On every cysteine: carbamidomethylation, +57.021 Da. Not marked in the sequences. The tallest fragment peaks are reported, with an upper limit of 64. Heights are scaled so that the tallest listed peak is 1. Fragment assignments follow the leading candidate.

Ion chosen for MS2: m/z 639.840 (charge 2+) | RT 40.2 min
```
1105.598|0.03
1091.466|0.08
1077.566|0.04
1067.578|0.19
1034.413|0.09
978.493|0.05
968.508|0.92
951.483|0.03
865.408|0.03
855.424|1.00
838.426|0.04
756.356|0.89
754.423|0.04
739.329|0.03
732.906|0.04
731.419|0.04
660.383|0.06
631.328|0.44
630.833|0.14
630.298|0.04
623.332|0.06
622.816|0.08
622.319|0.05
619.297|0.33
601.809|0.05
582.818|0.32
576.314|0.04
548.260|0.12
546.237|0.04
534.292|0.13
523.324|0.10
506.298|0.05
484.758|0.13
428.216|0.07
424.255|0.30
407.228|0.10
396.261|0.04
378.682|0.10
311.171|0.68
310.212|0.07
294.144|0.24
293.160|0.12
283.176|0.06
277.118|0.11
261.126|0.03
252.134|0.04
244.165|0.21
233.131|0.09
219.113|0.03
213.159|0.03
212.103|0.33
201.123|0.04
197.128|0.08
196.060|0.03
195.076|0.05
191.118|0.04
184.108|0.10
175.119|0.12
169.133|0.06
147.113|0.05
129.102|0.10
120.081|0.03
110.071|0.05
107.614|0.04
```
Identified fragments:
855.42 → y7+
968.51 → y8+
756.36 → y6+
311.17 → b3+
631.33 → parent-NH3++
619.30 → y5+
212.10 → b2+
582.82 → y10++
424.26 → b4+
294.14 → b3-NH3+
1067.58 → y9+
630.83 → parent-H2O++
534.29 → y9++
484.76 → y8++
548.26 → y4+
293.16 → b3-H2O+
175.12 → y1+
378.68 → y6++
523.32 → b5+
184.11 → a2+
407.23 → b4-NH3+
197.13 → int PV
428.22 → y7++
310.21 → int PVI
660.38 → b6+
283.18 → a3+
169.13 → int PV-CO
195.08 → b2-NH3+
110.07 → H immonium
506.30 → b5-NH3+
396.26 → a4+
731.42 → b7+
213.16 → int VI
739.33 → y6-NH3+
951.48 → y8-NH3+
Call: NPVIVHANCVR (near certain, 99%)
Modifications: only the fixed ones
Explained intensity: 82%
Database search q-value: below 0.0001
Observed mass: 1277.665 Da
Order taken from the database: N8-V10

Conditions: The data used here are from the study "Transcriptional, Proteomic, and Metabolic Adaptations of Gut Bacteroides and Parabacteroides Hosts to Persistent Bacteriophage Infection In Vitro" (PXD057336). Enzyme used for proteolysis: trypsin. Fragmentation was carried out by HCD, with Orbitrap Exploris 480 as the instrument.